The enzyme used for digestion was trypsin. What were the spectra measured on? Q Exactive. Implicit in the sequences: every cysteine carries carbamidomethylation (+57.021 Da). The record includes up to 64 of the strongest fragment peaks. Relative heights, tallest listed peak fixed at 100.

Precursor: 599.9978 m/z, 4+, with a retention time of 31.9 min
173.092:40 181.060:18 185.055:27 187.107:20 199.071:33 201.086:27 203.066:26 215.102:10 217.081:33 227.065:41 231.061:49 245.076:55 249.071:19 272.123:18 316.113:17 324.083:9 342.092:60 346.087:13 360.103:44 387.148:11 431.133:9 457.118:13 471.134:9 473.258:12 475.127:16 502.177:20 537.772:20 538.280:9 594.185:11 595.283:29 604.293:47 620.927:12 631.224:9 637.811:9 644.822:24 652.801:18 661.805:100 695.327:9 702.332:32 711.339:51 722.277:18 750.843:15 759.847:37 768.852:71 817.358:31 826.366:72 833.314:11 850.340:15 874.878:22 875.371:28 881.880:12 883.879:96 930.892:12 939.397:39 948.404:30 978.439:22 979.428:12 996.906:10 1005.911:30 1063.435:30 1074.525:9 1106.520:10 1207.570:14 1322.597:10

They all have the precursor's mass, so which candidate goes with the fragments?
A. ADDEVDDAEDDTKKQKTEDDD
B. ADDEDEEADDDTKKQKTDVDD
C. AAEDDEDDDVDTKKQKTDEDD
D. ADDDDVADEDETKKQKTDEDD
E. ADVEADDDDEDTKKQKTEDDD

The peptide is AAEDDEDDDVDTKKQKTDEDD (C). Matched b and y ions per candidate: 11 for A, 2 for B, 21 for C, 10 for D and 10 for E.

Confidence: near certain, 99%
Assignments: {"249.071": "y2", "594.185": "y5", "722.277": "y6", "850.340": "y7", "978.439": "y8", "1106.520": "y9", "1207.570": "y10", "604.293": "y10²⁺", "1322.597": "y11", "661.805": "y11²⁺", "711.339": "y12²⁺", "768.852": "y13²⁺", "826.366": "y14²⁺", "883.879": "y15²⁺", "948.404": "y16²⁺", "1005.911": "y17²⁺", "1063.435": "y18²⁺", "272.123": "b3", "387.148": "b4", "502.177": "b5", "631.224": "b6", "231.061": "y2-H2O", "360.103": "y3-H2O", "475.127": "y4-H2O", "833.314": "y7-NH3", "595.283": "y10-H2O²⁺", "652.801": "y11-H2O²⁺", "702.332": "y12-H2O²⁺", "759.847": "y13-H2O²⁺", "817.358": "y14-H2O²⁺", "874.878": "y15-H2O²⁺", "875.371": "y15-NH3²⁺", "939.397": "y16-H2O²⁺", "996.906": "y17-H2O²⁺", "173.092": "int. AE-CO", "187.107": "int. DV-CO", "199.071": "int. DT-H2O", "201.086": "int. AE", "215.102": "int. DV", "217.081": "int. DT", "227.065": "int. ED-H2O", "245.076": "int. ED", "316.113": "int. AED", "346.087": "int. DDD"}